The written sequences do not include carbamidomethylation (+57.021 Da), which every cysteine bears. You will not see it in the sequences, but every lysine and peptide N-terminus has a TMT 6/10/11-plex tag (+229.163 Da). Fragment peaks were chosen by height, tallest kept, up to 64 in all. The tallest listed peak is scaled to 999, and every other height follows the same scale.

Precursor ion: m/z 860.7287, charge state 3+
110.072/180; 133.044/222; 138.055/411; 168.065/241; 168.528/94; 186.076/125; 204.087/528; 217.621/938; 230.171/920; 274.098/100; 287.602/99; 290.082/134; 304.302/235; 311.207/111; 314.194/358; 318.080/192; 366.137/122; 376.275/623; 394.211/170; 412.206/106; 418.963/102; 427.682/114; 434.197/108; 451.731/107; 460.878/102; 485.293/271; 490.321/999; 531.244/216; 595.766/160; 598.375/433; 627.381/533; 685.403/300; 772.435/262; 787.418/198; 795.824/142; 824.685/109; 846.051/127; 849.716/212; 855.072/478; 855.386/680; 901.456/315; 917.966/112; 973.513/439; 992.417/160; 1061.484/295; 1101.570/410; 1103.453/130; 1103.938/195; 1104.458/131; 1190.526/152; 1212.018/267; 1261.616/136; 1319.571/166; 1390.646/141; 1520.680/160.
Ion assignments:
mz,ion
376.28,y1
490.32,y2
627.38,y3
314.19,y3++
787.42,y4
394.21,y4++
901.46,y5
1061.48,y6
531.24,y6++
1190.53,y7
595.77,y7++
1319.57,y8
485.29,b3
598.38,b4
685.40,b5
772.44,b6
973.51,b8
1101.57,b9
1261.62,b10
1390.65,b11
795.82,y10-NH3++
290.08,internal CE
110.07,Imm-H
133.04,Imm-C(cam)
230.17,intact tag
Rank 1: PGTISSSNQCEECNCHNK [secure, 99%]
Modified residues: only the fixed ones
Molecular formula: C96[13C]8H168N30[15N]2O38S3
Calculated monoisotopic mass: 2579.1569 Da
Intensity explained: 55%
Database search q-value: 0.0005
Protein: Basement membrane-specific heparan sulfate proteoglycan core protein (Lama1, D4A409)
Organism: Rattus norvegicus
Neutral mass: 2579.164 Da

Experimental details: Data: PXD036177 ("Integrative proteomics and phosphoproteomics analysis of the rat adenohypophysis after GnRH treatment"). The origin of the sample is Rattus norvegicus. The protease used was trypsin. Peptides were fragmented with HCD and the spectra were recorded on Q Exactive HF.